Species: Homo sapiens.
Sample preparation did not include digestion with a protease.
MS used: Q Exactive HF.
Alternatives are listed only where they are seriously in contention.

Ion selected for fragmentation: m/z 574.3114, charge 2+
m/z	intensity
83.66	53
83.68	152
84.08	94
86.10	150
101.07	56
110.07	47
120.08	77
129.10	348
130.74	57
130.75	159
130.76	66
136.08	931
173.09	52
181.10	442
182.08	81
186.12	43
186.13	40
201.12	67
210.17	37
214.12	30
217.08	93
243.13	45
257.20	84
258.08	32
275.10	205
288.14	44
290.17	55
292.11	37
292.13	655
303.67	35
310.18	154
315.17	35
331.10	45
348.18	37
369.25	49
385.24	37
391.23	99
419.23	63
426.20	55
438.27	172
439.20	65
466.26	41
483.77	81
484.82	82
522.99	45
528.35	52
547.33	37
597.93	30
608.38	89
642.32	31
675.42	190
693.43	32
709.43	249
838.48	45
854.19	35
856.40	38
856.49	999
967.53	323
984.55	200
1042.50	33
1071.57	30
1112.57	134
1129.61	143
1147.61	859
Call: YQFTGIKKY (prob. 0.99)
Modified residues: none; Formula: C56H82N12O14; Calculated mass: 1146.6073 Da; Explained intensity: 63%; Bond coverage: 7 of 8; Species: Homo sapiens; Stretches of unproven order: G5-I6
Interpreted peaks: 84.08 is imm(K-NH3), 86.10 is imm(L/I), 101.07 is imm(Q), 120.08 is imm(F), 136.08 is imm(Y), 182.08 is y1+, 257.20 is int KK, 275.10 is b2-NH3+, 292.13 is b2+, 310.18 is y2+, 419.23 is int FTGI, 438.27 is y3+, 439.20 is b3+, 483.77 is b8++, 608.38 is y5+, 709.43 is y6+, 838.48 is y7-H2O+, 856.49 is y7+, 967.53 is y8-NH3+, 984.55 is y8+, 1147.61 is prec+